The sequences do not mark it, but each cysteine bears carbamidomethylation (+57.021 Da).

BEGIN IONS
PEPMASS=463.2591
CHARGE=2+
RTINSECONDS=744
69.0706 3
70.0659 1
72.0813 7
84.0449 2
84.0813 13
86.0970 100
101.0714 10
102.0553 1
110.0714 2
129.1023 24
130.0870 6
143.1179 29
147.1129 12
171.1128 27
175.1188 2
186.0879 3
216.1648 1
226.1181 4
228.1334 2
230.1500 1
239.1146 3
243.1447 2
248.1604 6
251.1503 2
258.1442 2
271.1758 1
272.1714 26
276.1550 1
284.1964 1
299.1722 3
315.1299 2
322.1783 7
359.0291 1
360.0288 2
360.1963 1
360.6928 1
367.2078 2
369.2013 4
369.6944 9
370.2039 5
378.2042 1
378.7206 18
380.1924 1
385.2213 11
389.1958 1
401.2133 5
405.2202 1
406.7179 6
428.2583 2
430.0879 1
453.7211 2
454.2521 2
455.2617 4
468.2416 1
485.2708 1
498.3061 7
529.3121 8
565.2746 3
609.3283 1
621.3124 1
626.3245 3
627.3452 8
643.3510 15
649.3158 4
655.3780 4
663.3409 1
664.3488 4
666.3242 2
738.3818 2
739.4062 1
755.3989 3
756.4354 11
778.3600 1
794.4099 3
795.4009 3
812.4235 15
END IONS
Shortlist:
- IGQEIHTK (99%)
Modified residues: none | Formula: C40H68N12O13 | Backbone bonds with an ion: 7 of 7 | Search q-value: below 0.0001 | Neutral mass: 924.504 Da | Stretches of unproven order: none
Annotated peaks:
  86.0970 Imm-L/I
  143.1179 a(2)
  171.1128 b(2)
  129.1023 y(1)-H2O
  812.4235 y(7)
  84.0813 Imm-K-NH3
  147.1129 y(1)
  385.2213 y(3)
  101.0714 Imm-Q
  369.6944 y(6)-NH3^2
  627.3452 y(5)
  498.3061 y(4)
  406.7179 y(7)^2
  248.1604 y(2)
  130.0870 y(1)-NH3
  369.2013 y(6)-H2O^2
  755.3989 y(6)
  186.0879 int. GQ
  299.1722 b(3)
  795.4009 y(7)-NH3
  239.1146 int. HT
  794.4099 y(7)-H2O
  315.1299 int. GQE
  367.2078 y(3)-H2O
  84.0449 Imm-E-H2O
  251.1503 int. IH
  454.2521 parent-H2O^2
  110.0714 Imm-H
  738.3818 y(6)-NH3
  378.2042 y(6)^2
  271.1758 a(3)
  609.3283 y(5)-H2O
  380.1924 int. EIH
  230.1500 y(2)-H2O
  102.0553 Imm-E
Likely co-fragmented peptide: AVLNKEPR [z=2] - y(1) 175.1188, y(2) 272.1714, b(3) 284.1964, y(3) 401.2133, y(4) 529.3121, y(5) 643.3510, b(6) 655.3780, y(6) 756.4354

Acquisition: The sample originates from Nasonia vitripennis. The proteins underwent trypsin digestion. Instrument for these spectra: Q Exactive HF.